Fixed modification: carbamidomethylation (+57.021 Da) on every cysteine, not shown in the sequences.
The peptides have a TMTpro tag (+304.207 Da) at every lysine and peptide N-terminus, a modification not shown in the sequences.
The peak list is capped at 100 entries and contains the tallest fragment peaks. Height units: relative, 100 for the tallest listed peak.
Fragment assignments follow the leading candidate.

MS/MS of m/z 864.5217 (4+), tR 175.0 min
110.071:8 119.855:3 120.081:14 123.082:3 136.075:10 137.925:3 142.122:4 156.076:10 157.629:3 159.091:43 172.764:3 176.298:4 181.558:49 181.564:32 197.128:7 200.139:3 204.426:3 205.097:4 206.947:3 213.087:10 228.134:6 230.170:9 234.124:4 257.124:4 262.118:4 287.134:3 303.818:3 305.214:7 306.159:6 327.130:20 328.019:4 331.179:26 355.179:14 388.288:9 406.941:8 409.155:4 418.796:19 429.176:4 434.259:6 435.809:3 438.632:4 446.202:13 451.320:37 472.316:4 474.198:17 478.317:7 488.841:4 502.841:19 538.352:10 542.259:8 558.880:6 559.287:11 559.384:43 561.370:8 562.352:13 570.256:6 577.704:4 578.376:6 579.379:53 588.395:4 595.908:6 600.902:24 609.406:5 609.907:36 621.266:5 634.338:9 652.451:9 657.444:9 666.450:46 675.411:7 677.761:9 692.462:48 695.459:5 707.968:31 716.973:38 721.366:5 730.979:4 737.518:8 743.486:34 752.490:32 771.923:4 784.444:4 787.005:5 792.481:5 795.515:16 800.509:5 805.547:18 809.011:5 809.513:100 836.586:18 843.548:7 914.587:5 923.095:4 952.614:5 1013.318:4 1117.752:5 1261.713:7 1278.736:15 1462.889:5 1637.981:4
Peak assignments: 451.32 -> y1 +K, 579.38 -> y2 +Q, 692.46 -> y3 +I, 805.55 -> y4 +L, 952.61 -> y5 +F, 1278.74 -> y8 +PDN, 1261.71 -> y19^2, 737.52 -> b1 +K, 836.59 -> b2 +V, 418.80 -> b2^2, 502.84 -> b4^2 +PA, 1117.75 -> b5 +I, 559.38 -> b5^2, 609.91 -> b6^2 +T, 666.45 -> b7^2 +L, 716.97 -> b8^2 +T, 752.49 -> b9^2 +A, 809.51 -> b10^2 +N, 561.37 -> y2-H2O, 562.35 -> y2-NH3, 600.90 -> b6-H2O^2, 657.44 -> b7-H2O^2, 707.97 -> b8-H2O^2, 743.49 -> b9-H2O^2, 800.51 -> b10-H2O^2, 197.13 -> int VP, 200.14 -> int NI-CO, 213.09 -> int PD, 228.13 -> int NI, 234.12 -> int NF-CO, 262.12 -> int NF, 287.13 -> int TAN, 327.13 -> int PDN, 474.20 -> int FPDN, 120.08 -> imm F, 159.09 -> imm W, 305.21 -> whole tag
Likeliest peptide: KVPAITLTANIIWFPDNFLIQK [99%]
Formula: C147[13C]21H267N31[15N]6O39; Mass error: +0.1 ppm; Explained intensity: 64%; Bond coverage: 16 of 21; Species: Homo sapiens; Observed mass: 3454.058 Da; Stretches of unproven order: I11-F14, P15-N17

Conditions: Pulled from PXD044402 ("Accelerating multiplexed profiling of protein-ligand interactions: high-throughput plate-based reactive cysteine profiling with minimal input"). organism=Homo sapiens. Experimental condition: strain: HEK293T; material: cell lysate; extract: DBIA-labelled cysteine peptides, streptavidin enrichment. Cleavage enzyme: trypsin. Instrument: Orbitrap Eclipse, HCD.